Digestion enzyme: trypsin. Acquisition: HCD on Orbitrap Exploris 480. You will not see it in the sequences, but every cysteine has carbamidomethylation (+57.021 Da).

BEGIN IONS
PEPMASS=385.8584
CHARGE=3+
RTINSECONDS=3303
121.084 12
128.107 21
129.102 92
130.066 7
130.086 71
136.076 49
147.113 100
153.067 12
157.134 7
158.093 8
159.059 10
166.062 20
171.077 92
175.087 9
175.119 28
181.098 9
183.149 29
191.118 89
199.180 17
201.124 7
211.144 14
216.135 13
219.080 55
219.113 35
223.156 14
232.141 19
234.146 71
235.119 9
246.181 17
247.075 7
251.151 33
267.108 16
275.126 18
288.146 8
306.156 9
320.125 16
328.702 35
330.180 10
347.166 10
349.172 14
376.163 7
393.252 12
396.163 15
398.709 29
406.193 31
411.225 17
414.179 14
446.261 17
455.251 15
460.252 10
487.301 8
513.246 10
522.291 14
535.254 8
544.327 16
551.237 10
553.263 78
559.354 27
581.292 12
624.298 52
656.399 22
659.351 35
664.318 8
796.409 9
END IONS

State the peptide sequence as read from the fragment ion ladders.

The precursor at m/z 385.8584, charge 3+, has a neutral mass of 1154.553 Da.

y ladder from the C-terminus, baseline water + proton = 19.018:
y1 147.113: +128.095 = K
y2 246.181: +99.068 = V
y3 393.252: +147.071 = F
y4 522.291: +129.039 = E
y5 659.351: +137.060 = H
y6 796.409: +137.058 = H
Last y -> MH+ (whole peptide): 359.15 = residues left unassigned

That gives [gap 359.15]HHEFVK; these steps do not settle the rest.

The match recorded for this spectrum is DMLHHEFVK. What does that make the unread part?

359.15 Da is DML, whose residues add up to 359.151.
The peptide's calculated mass is 1154.554 Da.

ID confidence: 99%
Fragment ions:
y1-H2O+ 129.10
y1-NH3+ 130.09
y1+ 147.11
a2+ 219.08
y2+ 246.18
b2+ 247.08
y5++ 330.18
y3+ 393.25
internal HEF-H2O 396.16
y6++ 398.71
internal HEF 414.18
y7++ 455.25
internal HEFV 513.25
y4+ 522.29
internal HHEF 551.24
y5+ 659.35
y6+ 796.41